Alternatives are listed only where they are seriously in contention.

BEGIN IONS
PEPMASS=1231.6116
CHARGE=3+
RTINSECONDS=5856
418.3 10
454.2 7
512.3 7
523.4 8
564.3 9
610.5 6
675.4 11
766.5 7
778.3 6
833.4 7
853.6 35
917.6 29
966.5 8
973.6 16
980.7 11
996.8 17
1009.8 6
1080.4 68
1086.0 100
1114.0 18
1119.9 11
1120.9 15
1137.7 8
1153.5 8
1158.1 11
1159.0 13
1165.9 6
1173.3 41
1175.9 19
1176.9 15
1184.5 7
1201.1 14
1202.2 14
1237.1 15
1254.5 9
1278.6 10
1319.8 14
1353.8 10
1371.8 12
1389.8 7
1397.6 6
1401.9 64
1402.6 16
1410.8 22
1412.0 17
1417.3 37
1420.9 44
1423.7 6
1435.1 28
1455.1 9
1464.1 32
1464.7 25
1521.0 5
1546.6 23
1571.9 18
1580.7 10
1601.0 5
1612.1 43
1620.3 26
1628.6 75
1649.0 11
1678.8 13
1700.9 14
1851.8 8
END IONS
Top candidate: (-17.03)-QPTQPPPLPAAEAEKPESSVSSATGDGNLSPSQPPLK
ID confidence: very likely, 90%
Formula: C160H254N42O58 | Calculated monoisotopic mass: 3691.8217 Da | Error: -2.4 ppm | Explained intensity: 44% | Bond coverage: 8 of 36 | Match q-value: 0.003 | From protein: Zinc finger E-box-binding homeobox 1 (ZEB1, P37275)
Peak identities: [(454.2, "y4"), (564.3, "y5-H2O"), (766.5, "y7"), (853.6, "y8"), (917.6, "b18-H2O 2+"), (966.5, "y9"), (1080.4, "y10"), (1086.0, "y33 3+"), (1137.7, "y11"), (1278.6, "b26 2+"), (1410.8, "y14 or b14"), (1417.3, "y29-H2O 2+"), (1420.9, "b29 2+"), (1464.1, "b30 2+"), (1521.0, "b15-H2O"), (1620.3, "b33 2+"), (1628.6, "y33 2+"), (1851.8, "b18")]

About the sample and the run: The sample was obtained from Homo sapiens. The study identifies proteins that co-immunoprecipitate with the PI3K alpha complex in a breast carcinoma cell line. Lysates were immunoprecipitated with p110alpha plus p85alpha antibodies or control IgG, separated by SDS-PAGE, and a band above 170 kDa present only in the PI3K alpha immunoprecipitate was analysed. The sample: strain: CAL-51; material: cell lysate immunoprecipitate; health: breast carcinoma; treatment: control IgG; extract: SDS-PAGE gel band above 170 kDa. Proteins were cut into peptides with trypsin. Instrument used: LTQ Orbitrap Elite. Expect fragment mass errors of up to 0.5 m/z.